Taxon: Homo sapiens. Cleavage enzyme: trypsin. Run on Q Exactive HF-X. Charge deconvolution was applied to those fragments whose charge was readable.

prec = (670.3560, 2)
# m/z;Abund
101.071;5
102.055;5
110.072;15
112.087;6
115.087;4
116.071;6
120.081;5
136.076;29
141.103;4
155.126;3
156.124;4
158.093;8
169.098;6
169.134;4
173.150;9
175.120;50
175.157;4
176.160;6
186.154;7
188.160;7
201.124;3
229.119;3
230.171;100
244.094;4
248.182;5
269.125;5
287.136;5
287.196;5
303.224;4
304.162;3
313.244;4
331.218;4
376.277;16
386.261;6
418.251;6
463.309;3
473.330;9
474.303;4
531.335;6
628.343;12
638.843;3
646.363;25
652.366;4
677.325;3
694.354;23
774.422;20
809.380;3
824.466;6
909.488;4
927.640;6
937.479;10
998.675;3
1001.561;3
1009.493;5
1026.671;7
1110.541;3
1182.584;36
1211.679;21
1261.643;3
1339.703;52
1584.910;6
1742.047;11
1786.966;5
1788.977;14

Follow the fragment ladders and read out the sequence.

In neutral form, the 2+ precursor at m/z 670.3560 has a mass of 1338.697 Da.

Reading the y ions from the C-terminus, with water plus a proton (19.018) as the start:
y1 175.120: +156.102 = R
y2 304.162: +129.042 = E
y(n) 694.354: +390.192 = a stretch of undetermined residues
y(n) 809.380: +115.026 = D
y(n) 1009.493: +200.113 = maybe L/I + S, or T + V; order not shown
Between the last y ion and the whole peptide (MH+): 330.21 = T with the terminal +229.16

b ladder as read from the N-terminus, with a proton (1.007) as the base:
b1 331.218: +330.211 = T with the terminal +229.16
b2 418.251: +87.033 = S
b3 531.335: +113.084 = L/I
b4 646.363: +115.028 = D
b5 774.422: +128.059 = Q
b6 937.479: +163.057 = Y
The whole peptide (MH+ - H2O) lies 384.22 above the last b ion, matching a stretch of undetermined residues

Joining the ladders at b 937.479 and y 304.162: 99.07 = V

Record: peptide [+229.1629]-TSLDQYVER, matched; mass 1338.698 Da, calculated. The mass differences alone cannot distinguish L from I.

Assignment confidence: 99%
Marked peaks: [(101.071, "immonium Q"), (102.055, "immonium E"), (112.087, "immonium R-17"), (136.076, "immonium Y"), (158.093, "y1-17"), (175.120, "y1"), (230.171, "tag ion"), (287.136, "y2-17"), (303.224, "a1"), (304.162, "y2"), (331.218, "b1"), (418.251, "b2"), (531.335, "b3"), (646.363, "b4"), (677.325, "y5-17"), (694.354, "y5"), (774.422, "b5"), (809.380, "y6"), (909.488, "a6"), (937.479, "b6"), (1009.493, "y8"), (1339.703, "prec")]